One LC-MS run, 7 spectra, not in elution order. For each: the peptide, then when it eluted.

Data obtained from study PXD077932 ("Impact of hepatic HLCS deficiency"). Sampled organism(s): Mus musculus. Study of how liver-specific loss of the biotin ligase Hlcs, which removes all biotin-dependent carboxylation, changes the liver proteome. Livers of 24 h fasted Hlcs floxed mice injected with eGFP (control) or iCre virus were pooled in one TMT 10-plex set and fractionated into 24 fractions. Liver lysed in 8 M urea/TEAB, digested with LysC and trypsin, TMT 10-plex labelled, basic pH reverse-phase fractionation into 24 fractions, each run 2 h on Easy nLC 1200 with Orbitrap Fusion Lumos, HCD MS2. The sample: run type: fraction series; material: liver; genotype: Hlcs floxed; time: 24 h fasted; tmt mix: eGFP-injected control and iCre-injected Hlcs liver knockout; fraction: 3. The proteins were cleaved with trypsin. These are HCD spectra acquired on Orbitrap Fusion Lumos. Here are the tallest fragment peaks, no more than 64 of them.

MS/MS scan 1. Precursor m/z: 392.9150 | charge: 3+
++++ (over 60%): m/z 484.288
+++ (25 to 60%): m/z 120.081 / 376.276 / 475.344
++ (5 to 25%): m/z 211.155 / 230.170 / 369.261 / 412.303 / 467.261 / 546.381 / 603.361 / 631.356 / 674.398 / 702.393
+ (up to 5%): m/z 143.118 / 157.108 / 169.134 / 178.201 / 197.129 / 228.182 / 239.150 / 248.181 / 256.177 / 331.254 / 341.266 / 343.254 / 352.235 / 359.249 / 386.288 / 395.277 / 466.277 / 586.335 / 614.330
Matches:
#1 RVIDFAVK[+229.1629], probability 99%
Fragment ions: b2-NH3^2+ (120.081); a2 (228.182); cleaved tag (230.170); b2-NH3 (239.150); b2 (256.177); a3 (341.266); b3-NH3 (352.235); y1-NH3 (359.249); b3 (369.261); y1 (376.276); b4-H2O (466.277); b4-NH3 (467.261); y2 (475.344); b4 (484.288); y3 (546.381); a5 (603.361); b5-NH3 (614.330); b5 (631.356); a6 (674.398); b6 (702.393)
Eluted at 46.0 min

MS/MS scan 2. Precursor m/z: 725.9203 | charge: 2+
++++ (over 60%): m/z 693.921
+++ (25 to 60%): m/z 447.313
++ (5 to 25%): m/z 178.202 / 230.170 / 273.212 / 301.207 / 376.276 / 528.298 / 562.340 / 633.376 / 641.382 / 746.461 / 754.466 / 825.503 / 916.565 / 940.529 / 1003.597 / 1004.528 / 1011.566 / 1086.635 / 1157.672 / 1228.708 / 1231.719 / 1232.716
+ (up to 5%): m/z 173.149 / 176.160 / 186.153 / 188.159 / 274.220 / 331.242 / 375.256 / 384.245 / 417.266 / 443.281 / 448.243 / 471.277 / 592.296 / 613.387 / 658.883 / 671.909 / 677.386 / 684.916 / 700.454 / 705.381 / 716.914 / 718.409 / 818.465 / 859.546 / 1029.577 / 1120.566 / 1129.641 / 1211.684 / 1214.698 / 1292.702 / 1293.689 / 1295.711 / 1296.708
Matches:
#1 [+229.1629]-AM[+15.9949]SGLIADAK[+229.1629], probability 99%
Fragment ions: cleaved tag (230.170); a1 (273.212); b1 (301.207); y1 (376.276); b2-CH4SO (384.245); y2 (447.313); b2 (448.243); b3-CH4SO (471.277); b4-CH4SO (528.298); y3 (562.340); b4 (592.296); y4 (633.376); b5-CH4SO (641.382); a5 (677.386); precursor-CH4SO^2+ (693.921); b5 (705.381); precursor-H2O^2+ (716.914); y5 (746.461); b6-CH4SO (754.466); b6 (818.465); b7-CH4SO (825.503); y6 (859.546); y7 (916.565); b8-CH4SO (940.529); y8 (1003.597); b8 (1004.528); b9-CH4SO (1011.566); y9-CH4SO (1086.635)
Eluted at 43.3 min

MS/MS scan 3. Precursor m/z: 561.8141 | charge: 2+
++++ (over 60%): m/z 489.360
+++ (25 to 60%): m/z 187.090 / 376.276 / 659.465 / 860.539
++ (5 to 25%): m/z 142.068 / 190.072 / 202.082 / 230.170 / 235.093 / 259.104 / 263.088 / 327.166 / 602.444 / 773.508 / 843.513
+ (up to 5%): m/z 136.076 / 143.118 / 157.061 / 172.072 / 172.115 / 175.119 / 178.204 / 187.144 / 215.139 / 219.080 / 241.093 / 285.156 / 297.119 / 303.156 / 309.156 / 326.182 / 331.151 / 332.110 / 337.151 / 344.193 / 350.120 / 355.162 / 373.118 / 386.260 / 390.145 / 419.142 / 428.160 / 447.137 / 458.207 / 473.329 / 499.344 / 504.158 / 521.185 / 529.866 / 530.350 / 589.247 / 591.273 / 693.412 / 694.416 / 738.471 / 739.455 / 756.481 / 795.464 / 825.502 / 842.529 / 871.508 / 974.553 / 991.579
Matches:
#1 MMSNGILK[+229.1629], probability 99%
Fragment ions: internal NG (172.072); internal SN (202.082); internal MS (219.080); cleaved tag (230.170); a2 (235.093); internal SNG-H2O (241.093); internal SNG (259.104); b2 (263.088); internal NGI (285.156); b3-H2O (332.110); b3 (350.120); y1 (376.276); internal MSNG (390.145); b4-NH3 (447.137); y2 (489.360); b5-NH3 (504.158); b5 (521.185); y3 (602.444); y4 (659.465); y5-NH3 (756.481); y5 (773.508); y6-H2O (842.529); y6-NH3 (843.513); y6 (860.539); y7-NH3 (974.553); y7 (991.579)
Eluted at 43.1 min

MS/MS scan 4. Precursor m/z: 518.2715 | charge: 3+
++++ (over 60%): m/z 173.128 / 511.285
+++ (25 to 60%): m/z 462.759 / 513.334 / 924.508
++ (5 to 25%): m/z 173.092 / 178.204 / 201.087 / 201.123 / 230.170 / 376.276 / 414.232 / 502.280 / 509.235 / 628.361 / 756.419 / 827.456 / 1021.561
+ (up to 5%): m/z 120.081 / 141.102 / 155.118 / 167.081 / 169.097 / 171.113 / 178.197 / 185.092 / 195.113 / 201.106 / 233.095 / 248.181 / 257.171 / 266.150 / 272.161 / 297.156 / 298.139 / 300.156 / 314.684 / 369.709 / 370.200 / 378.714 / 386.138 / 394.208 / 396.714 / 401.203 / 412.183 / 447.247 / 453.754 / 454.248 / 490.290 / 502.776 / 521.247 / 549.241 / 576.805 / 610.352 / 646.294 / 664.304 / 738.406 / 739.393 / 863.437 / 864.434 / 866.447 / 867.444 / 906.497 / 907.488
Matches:
#1 TVAEMPPAQDHK[+229.1629], probability 99%
Fragment ions: internal PA-CO (141.102); internal PA (169.097); internal VA (171.113); internal AE-CO (173.092); a2 (173.128); internal PP (195.113); internal AE (201.087); b2 (201.123); cleaved tag (230.170); y2^2+ (257.171); internal PPA (266.150); b3 (272.161); internal PAQ (297.156); internal VAE (300.156); y3^2+ (314.684); y4-H2O^2+ (369.709); y4-NH3^2+ (370.200); y1 (376.276); y4^2+ (378.714); internal PPAQ (394.208); b4 (401.203); internal PAQD (412.183); y5^2+ (414.232); y6-H2O^2+ (453.754); y6-NH3^2+ (454.248); y6^2+ (462.759); y7-H2O^2+ (502.280); y7-NH3^2+ (502.776); internal PPAQD (509.235); y7^2+ (511.285); y2 (513.334); internal PAQDH (549.241); y8^2+ (576.805); y3-H2O (610.352); y3 (628.361); internal PPAQDH (646.294); y4-H2O (738.406); y4-NH3 (739.393); y4 (756.419); y5 (827.456); y6-H2O (906.497); y6-NH3 (907.488); y6 (924.508); y7 (1021.561)
Eluted at 25.3 min

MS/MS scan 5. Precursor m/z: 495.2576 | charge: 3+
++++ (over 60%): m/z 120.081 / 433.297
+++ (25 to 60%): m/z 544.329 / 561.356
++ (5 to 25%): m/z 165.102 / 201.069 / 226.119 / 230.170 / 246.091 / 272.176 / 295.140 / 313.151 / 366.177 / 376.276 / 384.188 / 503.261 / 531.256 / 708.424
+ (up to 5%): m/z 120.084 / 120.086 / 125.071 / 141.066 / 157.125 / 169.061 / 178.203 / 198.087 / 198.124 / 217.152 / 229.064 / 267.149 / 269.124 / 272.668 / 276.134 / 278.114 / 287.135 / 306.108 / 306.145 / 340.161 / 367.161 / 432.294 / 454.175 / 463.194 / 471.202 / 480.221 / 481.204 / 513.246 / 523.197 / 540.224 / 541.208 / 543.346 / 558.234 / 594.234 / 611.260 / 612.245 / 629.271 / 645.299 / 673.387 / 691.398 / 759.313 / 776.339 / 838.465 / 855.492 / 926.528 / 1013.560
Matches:
#1 MNPQSAFFQGK[+229.1629], probability 99%
Fragment ions: imm F (120.081); internal PQ-CO (198.124); y2^2+ (217.152); internal PQ (226.119); b2-NH3 (229.064); cleaved tag (230.170); b2 (246.091); internal QSA-H2O (269.124); y3-NH3^2+ (272.668); internal FQ (276.134); internal QSA (287.135); internal PQS-H2O (295.140); internal SAF (306.145); internal PQS (313.151); internal NPQ (340.161); y1 (376.276); internal PQSA (384.188); y2 (433.297); b4-NH3 (454.175); b4 (471.202); internal FFQG (480.221); internal PQSAF (531.256); b5-H2O (540.224); b5-NH3 (541.208); y3-H2O (543.346); y3-NH3 (544.329); b5 (558.234); y3 (561.356); b6-H2O (611.260); b6-NH3 (612.245); b6 (629.271); y4-NH3 (691.398); y4 (708.424); b7-NH3 (759.313); b7 (776.339); y5-NH3 (838.465); y5 (855.492); y6 (926.528); y7 (1013.560)
Eluted at 54.3 min

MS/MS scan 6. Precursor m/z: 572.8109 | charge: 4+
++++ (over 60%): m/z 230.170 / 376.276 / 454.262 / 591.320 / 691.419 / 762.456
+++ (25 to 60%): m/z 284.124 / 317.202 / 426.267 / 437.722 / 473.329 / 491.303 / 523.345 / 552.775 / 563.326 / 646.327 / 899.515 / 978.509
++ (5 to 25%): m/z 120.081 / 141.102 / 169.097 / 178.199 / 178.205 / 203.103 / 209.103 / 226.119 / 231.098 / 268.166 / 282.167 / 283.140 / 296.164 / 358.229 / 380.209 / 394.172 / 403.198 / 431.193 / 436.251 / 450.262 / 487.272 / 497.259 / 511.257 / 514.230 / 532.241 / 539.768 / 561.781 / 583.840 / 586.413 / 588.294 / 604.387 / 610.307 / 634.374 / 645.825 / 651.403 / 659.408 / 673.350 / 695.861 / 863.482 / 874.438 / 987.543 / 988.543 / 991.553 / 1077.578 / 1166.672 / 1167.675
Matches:
#1 [+229.1629]-SHHPADFTPAVHASLDK[+229.1629], probability 99%
Fragment ions: imm F (120.081); internal PA-CO (141.102); internal PA (169.097); internal HA (209.103); cleaved tag (230.170); internal PAV (268.166); internal PAD (284.124); b3^2+ (296.164); b1 (317.202); y1 (376.276); b5^2+ (380.209); a2 (426.267); internal PADF (431.193); b2-H2O (436.251); b6^2+ (437.722); y6^2+ (450.262); b2 (454.262); y2 (491.303); b7^2+ (511.257); internal PADFT (532.241); b8-H2O^2+ (552.775); b8^2+ (561.781); a3 (563.326); y9^2+ (583.840); b3 (591.320); y3 (604.387); b9^2+ (610.307); b10^2+ (645.825); y4 (691.419); y5 (762.456); b6 (874.438); y6 (899.515); y9 (1166.672); y9 M+1 (1167.675)
Eluted at 41.3 min

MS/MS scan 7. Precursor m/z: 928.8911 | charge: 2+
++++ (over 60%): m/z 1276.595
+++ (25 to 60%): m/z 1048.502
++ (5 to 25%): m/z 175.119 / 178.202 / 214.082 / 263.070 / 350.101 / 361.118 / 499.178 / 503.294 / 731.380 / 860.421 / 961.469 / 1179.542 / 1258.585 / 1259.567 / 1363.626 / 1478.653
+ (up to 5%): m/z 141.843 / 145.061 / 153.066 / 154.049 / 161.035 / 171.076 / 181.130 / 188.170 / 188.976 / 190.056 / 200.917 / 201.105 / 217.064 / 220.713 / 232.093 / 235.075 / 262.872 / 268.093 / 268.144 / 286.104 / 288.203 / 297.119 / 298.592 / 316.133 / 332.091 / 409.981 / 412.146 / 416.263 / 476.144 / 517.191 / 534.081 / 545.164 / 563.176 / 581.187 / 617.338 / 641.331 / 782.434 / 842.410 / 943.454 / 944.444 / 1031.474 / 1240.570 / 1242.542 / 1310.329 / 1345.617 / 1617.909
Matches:
#1 SGSM[+15.9949]DSPMSTENNSQLR, probability 99%
Fragment ions: b2 (145.061); y1 (175.119); b3-H2O (214.082); internal SM[+15.9949]-H2O (217.064); b3 (232.093); internal SM[+15.9949] (235.075); internal M[+15.9949]D (263.070); y2 (288.203); internal SPM (316.133); internal SM[+15.9949]D-H2O (332.091); internal SM[+15.9949]D (350.101); b4-H2O (361.118); y3 (416.263); b5-H2O (476.144); y4 (503.294); b6-CH4SO (517.191); b6-H2O (563.176); b6 (581.187); y5 (617.338); y6 (731.380); y7-H2O (842.410); y7 (860.421); y8-H2O (943.454); y8-NH3 (944.444); y8 (961.469); y9-NH3 (1031.474); y9 (1048.502); y10 (1179.542); y11-H2O (1258.585); y11-NH3 (1259.567); y11 (1276.595); y12-H2O (1345.617); y12 (1363.626); y13 (1478.653)
Eluted at 25.0 min